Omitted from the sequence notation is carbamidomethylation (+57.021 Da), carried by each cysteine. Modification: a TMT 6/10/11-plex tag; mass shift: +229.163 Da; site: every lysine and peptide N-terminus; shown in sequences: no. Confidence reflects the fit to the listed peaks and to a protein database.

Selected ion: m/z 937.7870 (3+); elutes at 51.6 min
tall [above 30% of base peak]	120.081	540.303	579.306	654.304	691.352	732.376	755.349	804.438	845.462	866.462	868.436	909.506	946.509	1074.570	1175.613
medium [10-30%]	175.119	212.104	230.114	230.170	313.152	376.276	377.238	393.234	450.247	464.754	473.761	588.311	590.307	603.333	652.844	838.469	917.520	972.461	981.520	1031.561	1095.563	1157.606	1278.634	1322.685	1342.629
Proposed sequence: FPEELTQTFM[+15.9949]SCNLITGM[+15.9949]FQR
Est. probability: 99%
Theoretical neutral mass: 2810.3280 Da
Mass error: +4.0 ppm
Share of listed intensity explained: 69%
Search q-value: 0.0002
Measured neutral mass: 2810.339 Da
Order not shown by the fragments: P2-E3, S11-C12, G17-M18, F19-Q20
Peak identities: 120.08 -> imm(F); 175.12 -> y1; 212.10 -> int(TQ-H2O); 230.11 -> int(TQ); 230.17 -> whole tag; 377.24 -> b1; 450.25 -> y3; 590.31 -> y5-CH4SO; 603.33 -> b3; 654.30 -> y5; 691.35 -> y6-CH4SO; 732.38 -> b4; 755.35 -> y6; 804.44 -> y7-CH4SO; 845.46 -> b5; 868.44 -> y7; 917.52 -> y8-CH4SO; 946.51 -> b6; 981.52 -> y8; 1031.56 -> y9-CH4SO; 1074.57 -> b7; 1095.56 -> y9; 1157.61 -> b8-H2O; 1175.61 -> b8; 1278.63 -> y11-CH4SO; 1322.69 -> b9; 1342.63 -> y11

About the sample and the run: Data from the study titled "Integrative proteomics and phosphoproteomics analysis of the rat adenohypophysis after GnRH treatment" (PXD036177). The biological source of the sample is Rattus norvegicus. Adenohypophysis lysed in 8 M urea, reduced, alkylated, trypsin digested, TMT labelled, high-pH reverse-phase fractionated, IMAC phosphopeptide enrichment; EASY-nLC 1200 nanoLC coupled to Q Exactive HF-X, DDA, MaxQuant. Experimental condition: material: adenohypophysis; multiplexed conditions: negative control and GnRH (gonadorelin) treated. The digestion used trypsin. The data were collected using HCD fragmentation.